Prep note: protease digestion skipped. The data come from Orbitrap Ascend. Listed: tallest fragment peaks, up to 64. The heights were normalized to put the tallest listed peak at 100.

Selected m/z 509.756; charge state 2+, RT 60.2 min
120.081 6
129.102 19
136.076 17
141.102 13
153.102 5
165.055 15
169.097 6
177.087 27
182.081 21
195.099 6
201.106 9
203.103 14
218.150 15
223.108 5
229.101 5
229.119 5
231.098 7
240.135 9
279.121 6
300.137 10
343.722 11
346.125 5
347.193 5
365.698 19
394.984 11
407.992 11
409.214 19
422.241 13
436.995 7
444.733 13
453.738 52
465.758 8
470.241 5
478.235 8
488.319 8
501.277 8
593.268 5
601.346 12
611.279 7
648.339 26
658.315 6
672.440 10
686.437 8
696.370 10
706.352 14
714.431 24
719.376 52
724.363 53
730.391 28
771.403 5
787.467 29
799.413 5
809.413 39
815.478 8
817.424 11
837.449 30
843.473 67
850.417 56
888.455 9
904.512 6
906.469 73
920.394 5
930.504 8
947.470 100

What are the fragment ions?
218.150 y2; 347.193 y3; 478.235 y4; 648.339 y6; 719.376 y7; 850.417 y8; 947.470 y9; 169.097 b2; 300.137 b3; 141.102 a2; 470.241 int. PMAGL

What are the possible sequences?
APMAGLMEKA
Est. probability: 99%
Other contenders: none in contention
Likely also present: LPSRFIESA (2+), giving 177.087 y2; 601.346 b5; 714.431 b6; 809.413 y7; 843.473 b7; 906.469 y8; 930.504 b8